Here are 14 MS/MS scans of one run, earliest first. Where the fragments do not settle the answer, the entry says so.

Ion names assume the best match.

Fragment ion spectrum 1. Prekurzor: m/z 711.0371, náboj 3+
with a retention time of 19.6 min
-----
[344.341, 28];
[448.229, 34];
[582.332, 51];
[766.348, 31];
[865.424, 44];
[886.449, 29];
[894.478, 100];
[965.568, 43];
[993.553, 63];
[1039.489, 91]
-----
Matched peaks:
y10: 1039.49
b5: 582.33
b9: 894.48
b10: 993.55
b17^2+: 865.42
Assignment: RQPSLPSAGVVAGENEHKPAS (probable)
Precursor neutral mass: 2130.089 Da

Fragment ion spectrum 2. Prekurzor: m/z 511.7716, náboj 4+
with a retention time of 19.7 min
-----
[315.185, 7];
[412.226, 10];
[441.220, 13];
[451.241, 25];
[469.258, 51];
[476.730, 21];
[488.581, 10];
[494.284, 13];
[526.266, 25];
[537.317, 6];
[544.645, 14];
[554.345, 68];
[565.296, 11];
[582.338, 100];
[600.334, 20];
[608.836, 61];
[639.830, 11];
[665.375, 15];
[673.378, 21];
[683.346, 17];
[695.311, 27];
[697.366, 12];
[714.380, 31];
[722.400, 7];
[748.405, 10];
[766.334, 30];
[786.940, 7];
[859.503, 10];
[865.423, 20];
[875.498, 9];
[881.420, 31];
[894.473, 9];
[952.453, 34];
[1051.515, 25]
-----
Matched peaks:
y8: 881.42
y9: 952.45
y9^2+: 476.73
y10: 1051.52
y10^2+: 526.27
y13^2+: 639.83
y14^2+: 683.35
b4: 469.26
b5: 582.34
b9: 894.47
b17^2+: 865.42
b4-H2O: 451.24
b7-H2O: 748.41
a5: 554.35
Assignment: RQPSLPSAGVVAGENEHKPA (probable)
Precursor neutral mass: 2043.057 Da

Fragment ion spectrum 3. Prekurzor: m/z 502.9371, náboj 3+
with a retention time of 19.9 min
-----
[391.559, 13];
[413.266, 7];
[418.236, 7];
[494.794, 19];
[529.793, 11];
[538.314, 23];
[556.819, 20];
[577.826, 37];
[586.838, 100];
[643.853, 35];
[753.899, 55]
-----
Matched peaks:
y7^2+: 413.27
y8^2+: 494.79
y9^2+: 538.31
y10^2+: 586.84
y10^3+: 391.56
y11^2+: 643.85
y9-NH3^2+: 529.79
y10-H2O^2+: 577.83
precursor^2+: 753.90
Assignment: GYNPSYGARPLRR (probable)
Precursor neutral mass: 1505.789 Da

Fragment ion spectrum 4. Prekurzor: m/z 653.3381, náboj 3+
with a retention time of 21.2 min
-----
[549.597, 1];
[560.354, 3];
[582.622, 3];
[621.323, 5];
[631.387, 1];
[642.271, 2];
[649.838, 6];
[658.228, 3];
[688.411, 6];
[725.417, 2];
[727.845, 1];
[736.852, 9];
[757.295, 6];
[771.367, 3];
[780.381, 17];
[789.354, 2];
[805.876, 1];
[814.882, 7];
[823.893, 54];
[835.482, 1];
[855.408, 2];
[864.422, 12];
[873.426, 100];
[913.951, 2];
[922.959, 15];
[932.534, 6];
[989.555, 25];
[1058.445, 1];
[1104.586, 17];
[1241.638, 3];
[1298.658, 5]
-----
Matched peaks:
y5: 560.35
y6: 631.39
y7: 688.41
y8: 835.48
y9: 932.53
y10: 989.56
y11: 1104.59
y12: 1241.64
y12^2+: 621.32
y13: 1298.66
y13^2+: 649.84
y14^2+: 736.85
y15^2+: 780.38
y16^2+: 823.89
y16^3+: 549.60
y17^2+: 873.43
y17^3+: 582.62
y18^2+: 922.96
y14-H2O^2+: 727.85
y15-H2O^2+: 771.37
y16-H2O^2+: 814.88
y17-H2O^2+: 864.42
y18-H2O^2+: 913.95
Assignment: IVVSSC(pam)GHDGPFGATGVKR (probable)
Taxon: Arabidopsis thaliana; Precursor neutral mass: 1956.992 Da

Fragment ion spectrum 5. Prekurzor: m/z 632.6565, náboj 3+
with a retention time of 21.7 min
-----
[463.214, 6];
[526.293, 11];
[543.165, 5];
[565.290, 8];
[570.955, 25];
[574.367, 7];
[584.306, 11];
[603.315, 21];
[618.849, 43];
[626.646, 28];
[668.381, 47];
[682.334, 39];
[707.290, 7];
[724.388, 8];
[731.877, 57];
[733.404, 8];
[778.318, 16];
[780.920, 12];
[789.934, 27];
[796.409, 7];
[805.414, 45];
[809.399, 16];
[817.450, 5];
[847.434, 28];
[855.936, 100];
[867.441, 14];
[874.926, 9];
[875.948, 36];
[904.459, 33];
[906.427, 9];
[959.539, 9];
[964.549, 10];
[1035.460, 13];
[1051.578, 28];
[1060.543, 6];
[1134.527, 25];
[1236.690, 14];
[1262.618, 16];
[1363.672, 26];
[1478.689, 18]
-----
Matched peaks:
y8: 964.55
y9: 1051.58
y9^2+: 526.29
y11: 1236.69
y11^2+: 618.85
y12^2+: 668.38
y14^2+: 789.93
y15^2+: 847.43
y16^2+: 875.95
y16^3+: 584.31
y17^2+: 904.46
b16^2+: 809.40
b17^2+: 874.93
y13-NH3^2+: 724.39
y14-H2O^2+: 780.92
y16-NH3^2+: 867.44
b6-NH3: 543.17
precursor-NH3^3+: 626.65
Assignment: SGGDNEVGKSGVFRQVMK picked at isotope +1 (confident)
Taxon: Arabidopsis thaliana; Precursor neutral mass: 1894.948 Da (M+1 peak)

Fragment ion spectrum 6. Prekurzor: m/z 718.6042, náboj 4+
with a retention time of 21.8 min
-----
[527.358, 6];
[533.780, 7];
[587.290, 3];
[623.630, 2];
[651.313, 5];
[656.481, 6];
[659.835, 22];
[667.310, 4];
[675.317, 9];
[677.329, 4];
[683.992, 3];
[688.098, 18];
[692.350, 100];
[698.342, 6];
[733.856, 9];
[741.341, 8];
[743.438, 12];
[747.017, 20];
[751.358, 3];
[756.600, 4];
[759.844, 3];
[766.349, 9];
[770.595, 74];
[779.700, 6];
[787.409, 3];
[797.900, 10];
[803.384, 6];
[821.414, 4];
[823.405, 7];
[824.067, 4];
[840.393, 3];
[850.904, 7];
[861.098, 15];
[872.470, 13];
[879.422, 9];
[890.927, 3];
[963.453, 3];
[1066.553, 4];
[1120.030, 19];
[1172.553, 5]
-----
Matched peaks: nothing assigned
Assignment: none found
Precursor neutral mass: 2870.388 Da

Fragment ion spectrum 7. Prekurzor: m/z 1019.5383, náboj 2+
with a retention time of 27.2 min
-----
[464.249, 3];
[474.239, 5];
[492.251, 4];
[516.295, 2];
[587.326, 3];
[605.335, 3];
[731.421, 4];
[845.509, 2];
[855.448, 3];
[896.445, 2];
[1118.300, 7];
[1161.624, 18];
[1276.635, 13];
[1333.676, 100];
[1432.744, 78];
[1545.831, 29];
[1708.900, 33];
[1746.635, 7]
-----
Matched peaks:
y6: 731.42
y10: 1161.62
y11: 1276.64
y12: 1333.68
y13: 1432.74
y14: 1545.83
y15: 1708.90
b5: 492.25
b6: 605.34
b5-H2O: 474.24
b6-H2O: 587.33
a5: 464.25
Assignment: GASIYIVGDSTEINQKVSR picked at isotope +1 (probable)
Precursor neutral mass: 2037.062 Da (M+1 peak)

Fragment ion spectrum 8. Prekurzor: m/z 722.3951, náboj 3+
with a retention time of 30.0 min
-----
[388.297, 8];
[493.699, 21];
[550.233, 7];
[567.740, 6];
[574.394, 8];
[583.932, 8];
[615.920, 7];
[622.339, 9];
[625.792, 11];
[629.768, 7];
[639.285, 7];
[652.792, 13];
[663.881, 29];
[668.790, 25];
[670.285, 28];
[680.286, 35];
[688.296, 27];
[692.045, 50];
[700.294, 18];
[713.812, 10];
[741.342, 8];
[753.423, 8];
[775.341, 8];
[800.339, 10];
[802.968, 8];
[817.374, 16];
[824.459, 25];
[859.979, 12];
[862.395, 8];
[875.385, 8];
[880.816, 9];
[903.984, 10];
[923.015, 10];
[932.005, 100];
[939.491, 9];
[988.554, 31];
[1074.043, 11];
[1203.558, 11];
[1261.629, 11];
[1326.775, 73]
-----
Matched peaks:
y3: 388.30
y11: 1326.78
y11^2+: 663.88
y14^2+: 824.46
y15^2+: 859.98
y17^2+: 932.01
y18^2+: 988.55
y17-H2O^2+: 923.02
Assignment: TSLGSASYAPEKDALVWKIK picked at isotope +1 (probable)
Precursor neutral mass: 2164.163 Da (M+1 peak)

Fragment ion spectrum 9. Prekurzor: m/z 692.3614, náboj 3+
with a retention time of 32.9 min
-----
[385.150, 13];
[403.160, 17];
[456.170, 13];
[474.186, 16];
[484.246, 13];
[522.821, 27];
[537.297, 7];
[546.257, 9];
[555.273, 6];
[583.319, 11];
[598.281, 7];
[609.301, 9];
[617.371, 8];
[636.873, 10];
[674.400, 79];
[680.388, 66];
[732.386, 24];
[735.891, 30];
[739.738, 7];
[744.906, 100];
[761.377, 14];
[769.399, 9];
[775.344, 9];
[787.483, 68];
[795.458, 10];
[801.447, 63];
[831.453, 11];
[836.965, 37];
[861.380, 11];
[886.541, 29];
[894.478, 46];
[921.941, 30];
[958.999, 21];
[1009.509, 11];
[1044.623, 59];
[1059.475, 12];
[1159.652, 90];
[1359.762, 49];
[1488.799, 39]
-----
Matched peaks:
y5: 617.37
y6: 674.40
y7: 787.48
y8: 886.54
y10: 1044.62
y10^2+: 522.82
y11: 1159.65
y12^2+: 636.87
y13: 1359.76
y13^2+: 680.39
y14: 1488.80
y14^2+: 744.91
y15^2+: 801.45
y16^2+: 836.97
y17^2+: 894.48
y18^2+: 959.00
b5: 474.19
y14-H2O^2+: 735.89
b5-H2O: 456.17
Assignment: SAEDAIESLN(deam)GTVIGKNTVR (confident)
Precursor neutral mass: 2074.062 Da

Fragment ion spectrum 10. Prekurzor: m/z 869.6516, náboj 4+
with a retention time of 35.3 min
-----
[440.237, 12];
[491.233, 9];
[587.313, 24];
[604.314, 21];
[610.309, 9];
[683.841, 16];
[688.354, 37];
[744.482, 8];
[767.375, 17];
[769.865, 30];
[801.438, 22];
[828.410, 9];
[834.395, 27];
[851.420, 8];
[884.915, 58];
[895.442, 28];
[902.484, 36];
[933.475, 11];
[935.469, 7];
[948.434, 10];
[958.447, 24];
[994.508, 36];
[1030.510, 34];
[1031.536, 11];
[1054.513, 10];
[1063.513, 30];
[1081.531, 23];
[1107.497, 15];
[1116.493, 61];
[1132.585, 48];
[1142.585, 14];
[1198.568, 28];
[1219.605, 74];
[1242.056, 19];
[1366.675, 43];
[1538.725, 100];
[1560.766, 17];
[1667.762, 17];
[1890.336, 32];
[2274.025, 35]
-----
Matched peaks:
y4: 440.24
y5: 587.31
y6: 688.35
y7: 801.44
y8: 902.48
y9: 1031.54
y10: 1132.59
y11: 1219.61
y11^2+: 610.31
y12: 1366.68
y12^2+: 683.84
y14: 1538.73
y14^2+: 769.87
y15: 1667.76
y15^2+: 834.40
y16^2+: 884.92
y17^2+: 958.45
y21^2+: 1116.49
b4: 491.23
b5: 604.31
b6: 767.38
b7: 895.44
b8: 994.51
b9: 1081.53
y21-H2O^2+: 1107.50
b9-H2O: 1063.51
Assignment: SK(me)TC(cam)LYQVSYGDGSFTEGDFSTETLTFHGAR (probable)
Precursor neutral mass: 3474.577 Da

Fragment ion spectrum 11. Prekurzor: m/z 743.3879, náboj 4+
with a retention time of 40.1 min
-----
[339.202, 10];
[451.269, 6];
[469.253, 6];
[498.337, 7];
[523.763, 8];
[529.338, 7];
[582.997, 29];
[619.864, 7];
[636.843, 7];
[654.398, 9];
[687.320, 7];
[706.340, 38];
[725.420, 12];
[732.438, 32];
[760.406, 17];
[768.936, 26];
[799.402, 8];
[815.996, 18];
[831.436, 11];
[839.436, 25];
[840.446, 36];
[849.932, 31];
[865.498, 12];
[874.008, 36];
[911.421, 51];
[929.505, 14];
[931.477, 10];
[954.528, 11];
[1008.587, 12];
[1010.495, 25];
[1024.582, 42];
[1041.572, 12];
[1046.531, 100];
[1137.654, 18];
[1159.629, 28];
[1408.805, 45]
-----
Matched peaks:
y3: 451.27
y8: 911.42
y9: 1010.50
y13^2+: 706.34
y15^2+: 799.40
y16^2+: 849.93
b10: 1046.53
b10^2+: 523.76
b11: 1159.63
b12^2+: 636.84
Assignment: DGYGRLVLGDIITSVN(deam)GTKVSNGSDLYR (probable)
Taxon: Arabidopsis thaliana; Precursor neutral mass: 2969.522 Da

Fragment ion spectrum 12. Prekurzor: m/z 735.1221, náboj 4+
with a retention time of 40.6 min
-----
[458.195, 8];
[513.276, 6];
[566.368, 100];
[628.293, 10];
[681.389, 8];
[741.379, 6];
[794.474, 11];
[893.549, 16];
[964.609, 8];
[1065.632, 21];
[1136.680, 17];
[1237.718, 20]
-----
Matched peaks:
y5: 566.37
y6: 681.39
y7: 794.47
y8: 893.55
y10: 1065.63
y11: 1136.68
y12: 1237.72
b6: 513.28
b7: 628.29
b8: 741.38
Assignment: AVAAEADLDTEEDLEQTATAVLDPPKPK (probable)
Precursor neutral mass: 2936.459 Da

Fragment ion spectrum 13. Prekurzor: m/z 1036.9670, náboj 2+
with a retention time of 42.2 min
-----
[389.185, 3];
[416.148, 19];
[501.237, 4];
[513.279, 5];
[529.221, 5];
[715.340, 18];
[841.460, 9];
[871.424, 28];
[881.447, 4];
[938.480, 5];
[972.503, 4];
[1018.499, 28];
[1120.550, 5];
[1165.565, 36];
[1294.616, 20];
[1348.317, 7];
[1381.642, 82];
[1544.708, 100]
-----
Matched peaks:
y5: 513.28
y7: 715.34
y9: 871.42
y10: 1018.50
y11: 1165.57
y12: 1294.62
y13: 1381.64
y14: 1544.71
b4: 416.15
b5: 529.22
y10-NH3^2+: 501.24
Assignment: NADDIYSEFFGVS(fo)SPSGPR (possible); else NADDIYSEFFGVSS(fo)PSGPR (possible)
Same sequence; the site is what is uncertain.
Precursor neutral mass: 2071.919 Da

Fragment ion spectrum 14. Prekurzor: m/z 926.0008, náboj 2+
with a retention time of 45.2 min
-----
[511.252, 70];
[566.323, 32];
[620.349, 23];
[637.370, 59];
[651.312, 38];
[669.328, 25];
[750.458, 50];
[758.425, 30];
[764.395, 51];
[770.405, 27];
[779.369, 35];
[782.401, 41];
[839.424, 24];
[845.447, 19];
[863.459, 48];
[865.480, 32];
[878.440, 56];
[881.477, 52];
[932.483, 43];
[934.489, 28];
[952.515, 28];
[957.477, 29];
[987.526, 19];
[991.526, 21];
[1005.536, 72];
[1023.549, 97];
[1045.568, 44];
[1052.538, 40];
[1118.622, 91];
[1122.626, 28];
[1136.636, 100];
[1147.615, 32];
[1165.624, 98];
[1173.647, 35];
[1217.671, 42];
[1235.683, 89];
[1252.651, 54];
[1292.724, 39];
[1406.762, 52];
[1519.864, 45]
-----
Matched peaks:
b6: 566.32
b7: 637.37
b8: 750.46
b9: 865.48
b11: 1023.55
b12: 1136.64
b13: 1235.68
b14: 1292.72
b15: 1406.76
b16: 1519.86
b7-NH3: 620.35
b11-H2O: 1005.54
b12-H2O: 1118.62
b13-H2O: 1217.67
int(PNAID): 511.25
Assignment: ALGLPNAIDGTLVGNLSPE (confident)
Precursor neutral mass: 1849.987 Da

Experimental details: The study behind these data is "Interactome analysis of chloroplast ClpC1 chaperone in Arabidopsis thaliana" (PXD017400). The origin of the sample is Arabidopsis thaliana. Strep-Tactin XT affinity purification, SDS-PAGE, 6 gel slices per lane, in-gel trypsin digestion, nanoLC C18 100 min gradient, Q Exactive data-dependent MS/MS. Conditions of this sample: material: rosette leaf, StrepTactin affinity eluate. Digestion: trypsin. The mass spectrometer used for acquisition was Q Exactive.